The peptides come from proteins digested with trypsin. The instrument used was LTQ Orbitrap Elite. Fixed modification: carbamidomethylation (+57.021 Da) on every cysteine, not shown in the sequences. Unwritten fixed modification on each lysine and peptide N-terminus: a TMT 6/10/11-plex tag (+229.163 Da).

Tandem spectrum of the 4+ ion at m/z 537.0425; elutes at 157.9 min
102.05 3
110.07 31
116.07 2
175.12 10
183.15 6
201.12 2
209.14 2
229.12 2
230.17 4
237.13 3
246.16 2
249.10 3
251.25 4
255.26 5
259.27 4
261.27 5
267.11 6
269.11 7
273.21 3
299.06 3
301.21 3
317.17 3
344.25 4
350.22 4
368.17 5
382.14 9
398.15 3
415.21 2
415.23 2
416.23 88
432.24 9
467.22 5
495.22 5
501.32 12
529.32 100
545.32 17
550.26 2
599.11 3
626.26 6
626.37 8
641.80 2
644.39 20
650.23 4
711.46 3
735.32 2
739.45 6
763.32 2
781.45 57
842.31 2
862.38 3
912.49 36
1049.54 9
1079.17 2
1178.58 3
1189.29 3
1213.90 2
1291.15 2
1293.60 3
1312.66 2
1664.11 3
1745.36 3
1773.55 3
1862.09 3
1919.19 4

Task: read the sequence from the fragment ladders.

The precursor is at m/z 537.0425, its charge is 4+, and its neutral mass is 2144.141 Da.

y-ion ladder, read starting at the C-terminus, from H2O plus a proton (19.018):
y1 175.12: +156.10 = R
y2 246.16: +71.04 = A
y3 432.24: +186.08 = W
y4 545.32: +113.08 = L/I
y5 644.39: +99.07 = V
y6 781.45: +137.06 = H
y7 912.49: +131.04 = M
y8 1049.54: +137.05 = H
y9 1178.58: +129.04 = E
MH+ exceeds the last y ion by 966.57, corresponding to an unresolved gap

We read the b series from the N-terminus, starting from a proton (1.007):
b1 301.21: +300.20 = A with the terminal +229.16
b2 416.23: +115.02 = D
b3 529.32: +113.09 = L/I
b4 626.37: +97.05 = P
b5 739.45: +113.08 = L/I

Between the cleavages of b 739.45 and y 1178.58, by the precursor mass: 228.13 = a gap (could be D + L/I, or E + V, in either order)

What the steps support is ADLPL<gap 228.13>EHMHVLWAR; they leave the rest open. Any L could be I.

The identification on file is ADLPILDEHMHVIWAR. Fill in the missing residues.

Gap 228.13 -> LD (228.111)
Whole peptide: calculated 2144.140 Da, measured 2144.141.

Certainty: 99%
Fragment annotation:
m/z 102.05: Imm-E
m/z 110.07: Imm-H
m/z 175.12: y1
m/z 201.12: DL-CO internal
m/z 209.14: HV-CO internal
m/z 229.12: DL internal
m/z 230.17: whole tag
m/z 237.13: HV internal
m/z 246.16: y2
m/z 249.10: EH-H2O internal
m/z 267.11: EH internal
m/z 269.11: HM internal
m/z 273.21: a1
m/z 301.21: b1
m/z 350.22: HVI internal
m/z 368.17: MHV internal
m/z 382.14: DEH internal
m/z 398.15: EHM internal
m/z 415.21: y3-NH3
m/z 416.23: b2
m/z 432.24: y3
m/z 495.22: LDEH internal
m/z 501.32: a3
m/z 529.32: b3
m/z 545.32: y4
m/z 626.37: b4
m/z 644.39: y5
m/z 711.46: a5
m/z 739.45: b5
m/z 781.45: y6
m/z 912.49: y7
m/z 1049.54: y8
m/z 1178.58: y9